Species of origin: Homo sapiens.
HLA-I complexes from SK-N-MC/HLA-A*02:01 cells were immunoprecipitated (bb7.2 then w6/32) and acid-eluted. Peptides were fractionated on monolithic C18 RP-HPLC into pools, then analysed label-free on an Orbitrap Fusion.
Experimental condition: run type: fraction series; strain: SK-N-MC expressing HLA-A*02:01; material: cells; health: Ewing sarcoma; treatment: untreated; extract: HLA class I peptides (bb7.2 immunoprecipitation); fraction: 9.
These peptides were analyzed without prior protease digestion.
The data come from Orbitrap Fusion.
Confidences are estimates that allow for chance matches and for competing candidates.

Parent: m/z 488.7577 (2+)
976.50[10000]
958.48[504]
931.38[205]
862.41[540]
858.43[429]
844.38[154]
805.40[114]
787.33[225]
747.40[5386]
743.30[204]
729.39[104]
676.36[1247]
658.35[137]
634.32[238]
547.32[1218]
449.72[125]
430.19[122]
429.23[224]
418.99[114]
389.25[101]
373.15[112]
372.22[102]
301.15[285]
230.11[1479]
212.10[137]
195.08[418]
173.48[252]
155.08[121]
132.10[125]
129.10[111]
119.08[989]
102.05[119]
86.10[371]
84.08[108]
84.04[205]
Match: TQAEGTRTL (0.99)
Modified residues: none | Monoisotopic mass: 975.4985 Da | Explained intensity: 83% | Cleavages seen: 5 of 8 | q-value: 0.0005 | Protein match: Nucleoporin NUP188 (NUP188, Q5SRE5) | Residues whose order the peaks leave open: T1-Q2, G5-T6, R7-T8
Fragment ions:
84.04 imm(E-H2O)
86.10 imm(L/I)
102.05 imm(E)
132.10 y1
212.10 b2-H2O
230.11 b2
301.15 b3
372.22 y3-NH3
389.25 y3
429.23 y8-H2O(2+)
430.19 b4
547.32 y5
658.35 y6-H2O
676.36 y6
729.39 y7-H2O
747.40 y7
858.43 y8-NH3
976.50 p